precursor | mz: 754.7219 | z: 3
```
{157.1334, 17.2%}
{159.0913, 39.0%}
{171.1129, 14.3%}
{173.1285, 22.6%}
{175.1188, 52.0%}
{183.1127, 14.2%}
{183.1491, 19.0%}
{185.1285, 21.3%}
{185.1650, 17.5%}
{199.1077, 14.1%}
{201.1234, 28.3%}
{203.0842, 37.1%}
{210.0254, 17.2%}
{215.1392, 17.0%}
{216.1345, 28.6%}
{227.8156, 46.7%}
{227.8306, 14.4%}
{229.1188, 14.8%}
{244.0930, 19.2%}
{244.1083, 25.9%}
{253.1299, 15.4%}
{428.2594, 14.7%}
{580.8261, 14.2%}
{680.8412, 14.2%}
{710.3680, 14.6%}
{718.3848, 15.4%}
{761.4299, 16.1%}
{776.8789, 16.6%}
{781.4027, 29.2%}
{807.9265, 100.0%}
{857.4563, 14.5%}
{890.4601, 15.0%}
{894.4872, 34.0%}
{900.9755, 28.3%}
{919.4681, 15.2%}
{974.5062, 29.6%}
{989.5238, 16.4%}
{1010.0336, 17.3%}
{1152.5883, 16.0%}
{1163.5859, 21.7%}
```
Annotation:
159.0913  imm(W)
175.1188  y(1)
244.1083  b(2)
580.8261  y(11)²⁺
807.9265  y(15)²⁺
857.4563  y(16)²⁺
900.9755  y(17)²⁺
974.5062  y(18)²⁺
1010.0336  y(19)²⁺
What it could be: {"GWAFSVPIDESLTTARAEGVR": "90%"}
Chemical formula: C100H156N28O32
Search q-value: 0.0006
Measured neutral mass: 2261.144 Da
Residues whose order the peaks leave open: G1-W2, P7-E10, S11-V20

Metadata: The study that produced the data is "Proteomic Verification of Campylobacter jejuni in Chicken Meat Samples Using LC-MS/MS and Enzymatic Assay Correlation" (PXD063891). Digestion: trypsin. Data acquired on Orbitrap Exploris 240.